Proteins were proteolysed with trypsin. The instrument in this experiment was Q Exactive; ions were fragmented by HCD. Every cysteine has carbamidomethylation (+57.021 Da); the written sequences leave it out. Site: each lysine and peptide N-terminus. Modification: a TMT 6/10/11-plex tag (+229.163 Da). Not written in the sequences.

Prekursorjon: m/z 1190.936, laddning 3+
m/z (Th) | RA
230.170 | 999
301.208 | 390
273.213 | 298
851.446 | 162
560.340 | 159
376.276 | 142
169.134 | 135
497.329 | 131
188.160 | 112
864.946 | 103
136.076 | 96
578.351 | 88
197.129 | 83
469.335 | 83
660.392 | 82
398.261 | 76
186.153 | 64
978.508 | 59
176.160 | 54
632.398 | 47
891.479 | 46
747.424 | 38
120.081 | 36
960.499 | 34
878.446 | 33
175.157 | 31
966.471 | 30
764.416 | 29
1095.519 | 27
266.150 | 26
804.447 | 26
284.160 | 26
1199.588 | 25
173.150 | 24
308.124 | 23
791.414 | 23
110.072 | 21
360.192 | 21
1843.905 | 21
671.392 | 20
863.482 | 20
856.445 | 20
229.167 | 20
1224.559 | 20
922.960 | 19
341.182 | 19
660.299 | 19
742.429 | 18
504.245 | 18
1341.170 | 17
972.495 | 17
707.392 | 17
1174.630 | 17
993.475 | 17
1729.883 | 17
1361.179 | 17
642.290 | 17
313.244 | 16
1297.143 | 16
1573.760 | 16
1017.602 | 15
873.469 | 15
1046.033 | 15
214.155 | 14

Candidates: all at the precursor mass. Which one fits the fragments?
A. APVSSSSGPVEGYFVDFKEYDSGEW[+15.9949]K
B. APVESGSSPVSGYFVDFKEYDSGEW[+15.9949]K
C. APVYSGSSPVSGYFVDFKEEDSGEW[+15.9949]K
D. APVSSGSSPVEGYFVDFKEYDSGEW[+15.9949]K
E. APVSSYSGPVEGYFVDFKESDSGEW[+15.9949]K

C
Matched ions (b and y): 10 for A, 9 for B, 21 for C, 10 for D and 13 for E.

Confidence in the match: very likely
Assigned peaks:
imm(F): 120.081
imm(Y): 136.076
PV-CO internal: 169.134
PV internal: 197.129
tag ion: 230.170
SPV-H2O internal: 266.150
a1: 273.213
SPV internal: 284.160
b1: 301.208
YSG internal: 308.124
PVSG internal: 341.182
PVY internal: 360.192
y1: 376.276
b2: 398.261
a3: 469.335
b3: 497.329
PVYSG internal: 504.245
y2-H2O: 560.340
y2: 578.351
a4: 632.398
b4: 660.392
y3: 707.392
b5: 747.424
y4: 764.416
y9^2+: 791.414
b6: 804.447
y5: 851.446
a7: 863.482
y10^2+: 864.946
b7-H2O: 873.469
b7: 891.479
b8-H2O: 960.499
y6: 966.471
b8: 978.508
y7: 1095.519
b10: 1174.630
y8: 1224.559
y18^2+: 1297.143
y11: 1843.905